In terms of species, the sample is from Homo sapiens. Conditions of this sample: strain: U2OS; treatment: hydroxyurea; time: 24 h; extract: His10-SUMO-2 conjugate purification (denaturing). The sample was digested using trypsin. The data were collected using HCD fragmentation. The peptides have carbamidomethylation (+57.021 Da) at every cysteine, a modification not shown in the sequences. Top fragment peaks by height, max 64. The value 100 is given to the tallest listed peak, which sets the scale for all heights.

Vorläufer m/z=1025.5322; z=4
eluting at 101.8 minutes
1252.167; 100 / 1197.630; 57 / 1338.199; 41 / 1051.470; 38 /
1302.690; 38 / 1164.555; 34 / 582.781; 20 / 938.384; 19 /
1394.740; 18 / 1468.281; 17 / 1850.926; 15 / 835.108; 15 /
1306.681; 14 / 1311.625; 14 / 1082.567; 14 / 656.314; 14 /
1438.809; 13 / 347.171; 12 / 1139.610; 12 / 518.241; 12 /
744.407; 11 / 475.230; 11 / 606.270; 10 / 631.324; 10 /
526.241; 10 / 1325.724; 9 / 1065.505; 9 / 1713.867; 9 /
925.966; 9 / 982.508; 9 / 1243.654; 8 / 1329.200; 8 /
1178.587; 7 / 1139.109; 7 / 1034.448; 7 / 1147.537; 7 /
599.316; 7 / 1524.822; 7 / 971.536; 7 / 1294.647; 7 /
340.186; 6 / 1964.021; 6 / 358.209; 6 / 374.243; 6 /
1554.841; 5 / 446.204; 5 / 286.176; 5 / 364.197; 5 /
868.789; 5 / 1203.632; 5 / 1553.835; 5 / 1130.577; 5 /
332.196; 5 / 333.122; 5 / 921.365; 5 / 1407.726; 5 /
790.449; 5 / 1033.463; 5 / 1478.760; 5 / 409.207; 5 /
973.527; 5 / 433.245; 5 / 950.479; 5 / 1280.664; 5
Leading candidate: FAQQMCTALLFLATPELSIIHCDLKPENILLCNPK, 99%
PTMs: only the fixed ones
Elemental formula: C183H296N46O52S4
Explained intensity: 85%
Backbone bonds with an ion: 25 of 34
From protein: Dual specificity tyrosine-phosphorylation-regulated kinase 1A (DYRK1A, Q13627)
Protein positions: 265-299
Taxon: Homo sapiens
Matched peaks:
1252.167; 100 "y21++" / 1197.630; 57 "y10" / 1338.199; 41 "y23++" / 1051.470; 38 "b9" /
1302.690; 38 "y22++" / 1164.555; 34 "b10" / 582.781; 20 "?" / 938.384; 19 "b8" /
1394.740; 18 "y24++" / 1468.281; 17 "y25++" / 1850.926; 15 "y15" / 835.108; 15 "y21+++" /
1306.681; 14 "?" / 1311.625; 14 "b11" / 1082.567; 14 "y18++" / 656.314; 14 "?" /
1438.809; 13 "y12" / 347.171; 12 "b3" / 1139.610; 12 "y19++ isotope" / 518.241; 12 "y4" /
744.407; 11 "y6" / 475.230; 11 "b4" / 606.270; 10 "b5" / 631.324; 10 "y5" /
526.241; 10 "?" / 1325.724; 9 "y11" / 1065.505; 9 "?" / 1713.867; 9 "y14" /
925.966; 9 "y15++" / 982.508; 9 "y16++" / 1243.654; 8 "y21-NH3++" / 1329.200; 8 "y23-H2O++" /
1178.587; 7 "?" / 1139.109; 7 "y19++" / 1034.448; 7 "b9-NH3" / 1147.537; 7 "b10-NH3" /
599.316; 7 "y10++" / 1524.822; 7 "y26++" / 971.536; 7 "y8" / 1294.647; 7 "?" /
340.186; 6 "int. PEL" / 1964.021; 6 "y16" / 358.209; 6 "y3" / 374.243; 6 "int. LLF" /
1554.841; 5 "y13 isotope" / 446.204; 5 "int. CTAL" / 286.176; 5 "int. TAL" / 364.197; 5 "y6-NH3++" /
868.789; 5 "y22+++" / 1203.632; 5 "y20++" / 1553.835; 5 "y13" / 1130.577; 5 "?" /
332.196; 5 "int. FLA" / 333.122; 5 "int. CTA" / 921.365; 5 "b8-NH3" / 1407.726; 5 "?" /
790.449; 5 "?" / 1033.463; 5 "b9-H2O" / 1478.760; 5 "?" / 409.207; 5 "?" /
973.527; 5 "?" / 433.245; 5 "int. FLAT" / 950.479; 5 "?" / 1280.664; 5 "?"